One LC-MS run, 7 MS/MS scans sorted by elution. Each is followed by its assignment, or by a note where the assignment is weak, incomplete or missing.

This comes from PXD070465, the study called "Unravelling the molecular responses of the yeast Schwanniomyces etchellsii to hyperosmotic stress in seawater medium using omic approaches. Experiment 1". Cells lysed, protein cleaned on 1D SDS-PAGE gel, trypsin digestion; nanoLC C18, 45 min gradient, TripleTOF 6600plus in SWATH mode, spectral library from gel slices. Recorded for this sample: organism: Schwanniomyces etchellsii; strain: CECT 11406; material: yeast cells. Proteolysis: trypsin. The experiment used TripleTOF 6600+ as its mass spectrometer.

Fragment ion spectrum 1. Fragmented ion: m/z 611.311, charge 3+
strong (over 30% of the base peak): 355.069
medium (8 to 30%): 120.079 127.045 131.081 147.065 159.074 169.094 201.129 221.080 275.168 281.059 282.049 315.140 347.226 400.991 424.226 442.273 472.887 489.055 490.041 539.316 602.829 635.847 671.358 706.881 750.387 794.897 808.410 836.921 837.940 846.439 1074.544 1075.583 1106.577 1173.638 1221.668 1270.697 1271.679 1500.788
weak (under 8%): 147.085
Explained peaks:
mz,ion
131.08,a2+
159.07,b2+
424.23,y4+
635.85,y12++
671.36,y13++
706.88,y14++
750.39,y15++
846.44,y8+
1074.54,y10+
1173.64,y11+
1270.70,y12+
Sequences that fit:
1. SASSSAAPVIDTLAHGYGK (99%)

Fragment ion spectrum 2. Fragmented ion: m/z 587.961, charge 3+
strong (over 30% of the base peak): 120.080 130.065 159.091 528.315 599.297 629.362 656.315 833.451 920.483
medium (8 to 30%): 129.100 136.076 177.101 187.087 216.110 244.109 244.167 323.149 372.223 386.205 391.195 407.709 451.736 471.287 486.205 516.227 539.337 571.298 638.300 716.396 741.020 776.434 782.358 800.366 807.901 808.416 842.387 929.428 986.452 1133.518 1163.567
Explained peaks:
mz,ion
120.08,immonium F
136.08,immonium Y
159.09,immonium W
244.11,internal-GW
244.17,y2+
323.15,b3+
372.22,y4+
451.74,y10-H2O++
471.29,y5+
486.21,b4+
528.32,y6+
571.30,a5+
599.30,b5+
629.36,y7+
638.30,b6-H2O+
656.32,b6+
776.43,y8+
833.45,y9+
842.39,b7+
920.48,y10+
929.43,b8+
986.45,b9+
1133.52,b10+
1163.57,y12+
Sequences that fit:
1. HGQYLGWSGFTGVGAPK (99%)

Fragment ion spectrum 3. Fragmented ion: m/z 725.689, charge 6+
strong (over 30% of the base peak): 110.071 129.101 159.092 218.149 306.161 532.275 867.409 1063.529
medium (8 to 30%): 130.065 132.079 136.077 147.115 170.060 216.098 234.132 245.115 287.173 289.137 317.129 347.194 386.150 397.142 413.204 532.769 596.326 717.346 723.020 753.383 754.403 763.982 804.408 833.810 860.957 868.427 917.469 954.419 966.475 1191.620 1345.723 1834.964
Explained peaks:
mz,ion
110.07,immonium H
129.10,y1-H2O+
136.08,immonium Y
147.12,y1+
159.09,immonium W
216.10,internal-NT
218.15,y2+
306.16,a2+
347.19,y3+
532.28,y9++
596.33,y10++
717.35,internal-PVDEYL
753.38,y14++
860.96,y16++
867.41,y7+
917.47,y17++
966.48,y8+
1063.53,y9+
1191.62,y10+
Sequences that fit:
1. WFDSNYHYVRPTFSHSTDFKLNTSAGVKPVDEYLEAK (90%)

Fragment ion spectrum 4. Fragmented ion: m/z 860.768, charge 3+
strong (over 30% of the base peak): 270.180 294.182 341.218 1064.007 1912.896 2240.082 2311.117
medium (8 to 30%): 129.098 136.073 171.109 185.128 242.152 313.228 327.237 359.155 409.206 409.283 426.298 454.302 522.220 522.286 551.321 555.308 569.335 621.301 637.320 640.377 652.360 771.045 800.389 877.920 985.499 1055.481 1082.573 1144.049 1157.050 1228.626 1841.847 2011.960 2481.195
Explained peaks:
mz,ion
136.07,immonium Y
185.13,internal-IA
242.15,internal-GIA
270.18,b3+
294.18,y2+
341.22,b4+
409.21,y3+
454.30,b5+
522.29,y4+
551.32,b6-H2O+
569.34,b6+
637.32,y5+
771.05,y20+++
800.39,y6+
877.92,y14++
985.50,y8+
1055.48,y18-NH3++
1064.01,y18++
1144.05,b21++
1228.63,y10+
1841.85,y15+
1912.90,y16+
2011.96,y17+
2240.08,y19+
2311.12,y20+
2481.20,y22+
Sequences that fit:
1. VGIALDVASSEFYKDGKYDLDFK (99%)

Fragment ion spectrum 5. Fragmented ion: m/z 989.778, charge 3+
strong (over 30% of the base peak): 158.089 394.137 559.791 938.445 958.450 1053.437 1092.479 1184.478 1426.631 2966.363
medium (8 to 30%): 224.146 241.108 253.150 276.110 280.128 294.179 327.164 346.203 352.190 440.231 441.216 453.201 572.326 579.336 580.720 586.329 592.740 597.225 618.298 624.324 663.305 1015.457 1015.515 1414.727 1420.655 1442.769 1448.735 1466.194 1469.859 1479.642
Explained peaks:
mz,ion
559.79,b10++
579.34,y4+
592.74,y9++
1015.46,b17++
1053.44,y8+
1184.48,y9+
1426.63,y11+
Sequences that fit:
1. KYIFGGHVSEYMEELMDDDEEKFR (90%)

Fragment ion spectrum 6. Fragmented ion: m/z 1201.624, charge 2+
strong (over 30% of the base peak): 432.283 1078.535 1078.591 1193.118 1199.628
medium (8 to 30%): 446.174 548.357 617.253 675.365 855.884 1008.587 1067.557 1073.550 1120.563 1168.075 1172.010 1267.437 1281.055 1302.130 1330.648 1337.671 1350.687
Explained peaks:
mz,ion
432.28,y4+
675.37,y6+
1193.12,precursor-NH3++
1199.63,b10+
1350.69,y11+
Sequences that fit:
1. EKPDLENLLFHPFFNEAITK (60%)

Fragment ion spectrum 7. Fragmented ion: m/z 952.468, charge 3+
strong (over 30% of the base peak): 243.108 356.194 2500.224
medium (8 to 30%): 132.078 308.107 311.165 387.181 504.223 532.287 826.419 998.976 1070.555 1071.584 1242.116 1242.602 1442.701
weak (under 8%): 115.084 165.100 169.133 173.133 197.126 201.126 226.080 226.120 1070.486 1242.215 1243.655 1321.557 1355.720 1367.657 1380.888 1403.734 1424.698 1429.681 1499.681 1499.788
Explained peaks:
mz,ion
226.08,b2-NH3+
243.11,b2+
308.11,internal-FC(cam)
356.19,b3+
532.29,y4+
826.42,y6+
998.98,y18++
1070.49,y19-NH3++
1070.56,y8+
1242.12,y22-NH3++
1242.60,y10+
1424.70,y12-H2O+
1442.70,y12+
2500.22,y22+
Sequences that fit:
1. NQIPVFC(cam)PALTDGSIGDMLFFHTFK (90%)